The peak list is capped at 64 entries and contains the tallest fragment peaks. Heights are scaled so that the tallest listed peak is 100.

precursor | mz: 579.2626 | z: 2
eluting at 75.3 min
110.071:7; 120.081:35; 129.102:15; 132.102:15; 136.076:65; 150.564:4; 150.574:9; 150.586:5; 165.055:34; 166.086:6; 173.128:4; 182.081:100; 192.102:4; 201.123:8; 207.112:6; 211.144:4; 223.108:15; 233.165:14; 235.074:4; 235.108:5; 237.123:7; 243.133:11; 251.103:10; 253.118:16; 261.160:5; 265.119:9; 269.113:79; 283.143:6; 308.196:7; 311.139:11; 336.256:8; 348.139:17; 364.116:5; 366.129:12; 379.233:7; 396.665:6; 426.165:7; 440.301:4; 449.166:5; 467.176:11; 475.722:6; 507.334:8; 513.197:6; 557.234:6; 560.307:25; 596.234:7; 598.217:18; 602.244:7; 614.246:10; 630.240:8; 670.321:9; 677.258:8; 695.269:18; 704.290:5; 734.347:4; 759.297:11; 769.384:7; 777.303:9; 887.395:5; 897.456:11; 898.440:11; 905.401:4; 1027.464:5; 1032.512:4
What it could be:
- SM[Oxidation]ESFPPLAY: 99%
PTMs: oxidation on M2
Monoisotopic mass: 1156.5111 Da
Bonds covered: 6 of 9
Source protein: Protein PRRC1 (PRRC1, Q96M27)
Protein's organism: Homo sapiens
Fragment annotation: 120.081 immonium F | 136.076 immonium Y | 182.081 y1 | 235.074 b2 | 235.108 y2-H2O | 253.118 y2 | 308.196 int. PPL | 364.116 b3 | 379.233 int. PPLA | 560.307 y5 | 598.217 b5 | 677.258 b6-H2O | 695.269 b6 | 887.395 b8-H2O | 905.401 b8

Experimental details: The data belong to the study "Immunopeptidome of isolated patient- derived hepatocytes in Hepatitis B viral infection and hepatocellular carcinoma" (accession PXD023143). Taxon: Homo sapiens. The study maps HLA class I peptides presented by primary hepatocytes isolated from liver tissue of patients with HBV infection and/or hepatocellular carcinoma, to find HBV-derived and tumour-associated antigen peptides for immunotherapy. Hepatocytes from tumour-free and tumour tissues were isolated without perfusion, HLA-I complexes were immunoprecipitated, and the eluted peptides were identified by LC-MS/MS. The sample: extract: HLA-I bound peptides (immunoprecipitation). Prep note: protease digestion skipped. These are HCD spectra acquired on Orbitrap Fusion Lumos.